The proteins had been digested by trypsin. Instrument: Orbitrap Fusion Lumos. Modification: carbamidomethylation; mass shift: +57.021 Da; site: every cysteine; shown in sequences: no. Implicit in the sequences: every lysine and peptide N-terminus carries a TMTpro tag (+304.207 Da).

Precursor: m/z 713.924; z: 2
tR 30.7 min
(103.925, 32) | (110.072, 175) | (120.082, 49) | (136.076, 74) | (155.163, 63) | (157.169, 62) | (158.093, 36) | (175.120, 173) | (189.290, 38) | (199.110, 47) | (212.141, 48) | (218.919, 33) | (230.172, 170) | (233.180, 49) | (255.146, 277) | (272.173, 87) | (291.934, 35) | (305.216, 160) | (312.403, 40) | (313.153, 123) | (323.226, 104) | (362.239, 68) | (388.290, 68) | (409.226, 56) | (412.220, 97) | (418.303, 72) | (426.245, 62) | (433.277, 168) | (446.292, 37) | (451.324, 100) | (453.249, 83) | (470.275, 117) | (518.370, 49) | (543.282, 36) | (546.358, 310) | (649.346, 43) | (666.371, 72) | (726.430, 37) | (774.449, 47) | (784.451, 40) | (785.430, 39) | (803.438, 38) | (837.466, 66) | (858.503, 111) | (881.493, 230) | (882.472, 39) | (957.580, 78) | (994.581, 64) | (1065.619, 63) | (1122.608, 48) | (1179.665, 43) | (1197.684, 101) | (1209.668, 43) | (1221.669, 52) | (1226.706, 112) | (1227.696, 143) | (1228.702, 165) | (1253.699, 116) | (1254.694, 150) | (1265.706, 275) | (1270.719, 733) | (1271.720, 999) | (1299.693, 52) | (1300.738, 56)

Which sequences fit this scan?
  GALPTNVPTPR - 99%

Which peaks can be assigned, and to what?
y1-NH3 (158.09) | y1 (175.12) | y2-NH3 (255.15) | y2 (272.17) | tag ion (305.22) | int PTN (313.15) | b1 (362.24) | int PTNV (412.22) | b2 (433.28) | y4-NH3 (453.25) | y4 (470.28) | a3 (518.37) | b3 (546.36) | y6-NH3 (666.37) | y7 (784.45) | b6 (858.50) | y8 (881.49) | b7 (957.58) | y9 (994.58) | y10 (1065.62)

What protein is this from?
Cleavage stimulation factor subunit 2 (Cstf2, Q8BIQ5), residues 309 to 319.

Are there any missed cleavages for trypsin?
It has none.

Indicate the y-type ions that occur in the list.
y1, y2, y4, y7, y8, y9 and y10.